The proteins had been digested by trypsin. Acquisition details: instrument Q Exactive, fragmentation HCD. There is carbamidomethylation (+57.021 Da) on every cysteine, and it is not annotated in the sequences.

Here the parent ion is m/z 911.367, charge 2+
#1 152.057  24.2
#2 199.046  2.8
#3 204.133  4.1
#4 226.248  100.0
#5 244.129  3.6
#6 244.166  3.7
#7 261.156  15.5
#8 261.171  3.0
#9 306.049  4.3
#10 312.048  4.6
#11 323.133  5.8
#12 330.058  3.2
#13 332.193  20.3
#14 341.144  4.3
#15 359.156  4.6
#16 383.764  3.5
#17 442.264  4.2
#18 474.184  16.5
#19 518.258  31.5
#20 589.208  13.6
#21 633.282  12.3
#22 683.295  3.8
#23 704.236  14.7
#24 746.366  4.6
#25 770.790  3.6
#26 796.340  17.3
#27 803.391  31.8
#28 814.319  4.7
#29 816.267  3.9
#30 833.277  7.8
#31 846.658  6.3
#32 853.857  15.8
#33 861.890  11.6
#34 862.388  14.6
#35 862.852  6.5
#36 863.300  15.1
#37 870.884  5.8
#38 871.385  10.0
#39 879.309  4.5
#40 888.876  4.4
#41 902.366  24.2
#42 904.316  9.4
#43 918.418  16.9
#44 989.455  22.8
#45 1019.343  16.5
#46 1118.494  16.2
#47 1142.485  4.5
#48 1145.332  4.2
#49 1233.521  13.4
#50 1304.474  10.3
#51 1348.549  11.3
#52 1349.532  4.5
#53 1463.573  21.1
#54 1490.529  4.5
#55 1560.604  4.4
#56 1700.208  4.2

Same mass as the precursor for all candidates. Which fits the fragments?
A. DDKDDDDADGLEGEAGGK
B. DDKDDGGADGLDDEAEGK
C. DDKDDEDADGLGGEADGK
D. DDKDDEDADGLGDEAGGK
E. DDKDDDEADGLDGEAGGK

Answer: E

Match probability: 99%
Fragment matches: 204.133 y2+; 244.129 y3-NH3+; 261.156 y3+; 332.193 y4+; 341.144 b3-H2O+; 359.156 b3+; 474.184 b4+; 518.258 y6+; 589.208 b5+; 633.282 y7+; 704.236 b6+; 746.366 y8+; 796.340 y16++; 803.391 y9+; 833.277 b7+; 853.857 y17++; 902.366 precursor-H2O++; 904.316 b8+; 918.418 y10+; 989.455 y11+; 1019.343 b9+; 1118.494 y12+; 1233.521 y13+; 1304.474 b12+; 1348.549 y14+; 1463.573 y15+; 1490.529 b14+